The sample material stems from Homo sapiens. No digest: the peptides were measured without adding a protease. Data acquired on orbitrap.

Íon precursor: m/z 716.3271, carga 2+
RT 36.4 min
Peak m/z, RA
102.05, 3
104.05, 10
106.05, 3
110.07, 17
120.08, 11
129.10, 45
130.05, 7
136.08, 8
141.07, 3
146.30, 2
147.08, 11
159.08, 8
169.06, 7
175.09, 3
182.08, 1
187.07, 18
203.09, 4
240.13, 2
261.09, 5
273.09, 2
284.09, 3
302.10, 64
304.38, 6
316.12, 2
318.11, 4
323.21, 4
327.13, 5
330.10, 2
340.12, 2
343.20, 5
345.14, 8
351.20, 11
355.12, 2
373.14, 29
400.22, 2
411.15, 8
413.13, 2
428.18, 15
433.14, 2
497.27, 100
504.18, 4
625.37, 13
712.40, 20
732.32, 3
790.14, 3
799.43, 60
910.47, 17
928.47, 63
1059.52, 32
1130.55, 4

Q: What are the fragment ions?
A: 497.27 -> y5 | 302.10 -> b3 | 928.47 -> y9 | 799.43 -> y8 | 1059.52 -> y10 | 373.14 -> b4 | 712.40 -> y7 | 187.07 -> b2 | 910.47 -> y9-H2O | 625.37 -> y6 | 351.20 -> int. PGPV | 147.08 -> y1 | 104.05 -> immonium M | 159.08 -> a2 | 345.14 -> a4 | 130.05 -> y1-NH3 | 169.06 -> b2-H2O | 261.09 -> int. ME | 343.20 -> y3 | 504.18 -> b5 | 318.11 -> int. DAM | 1130.55 -> y11 | 203.09 -> int. AM | 284.09 -> b3-H2O | 102.05 -> immonium E | 175.09 -> int. AM-CO | 433.14 -> int. DDAM | 400.22 -> y4 | 355.12 -> b4-H2O

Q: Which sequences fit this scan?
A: ADDAMESSKPGPVQ
How sure: confident

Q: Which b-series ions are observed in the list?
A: b2, b3, b4 and b5.

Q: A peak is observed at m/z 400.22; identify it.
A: The m/z 400.22 peak is y4, meaning the last 4 residues (GPVQ), charge 1+.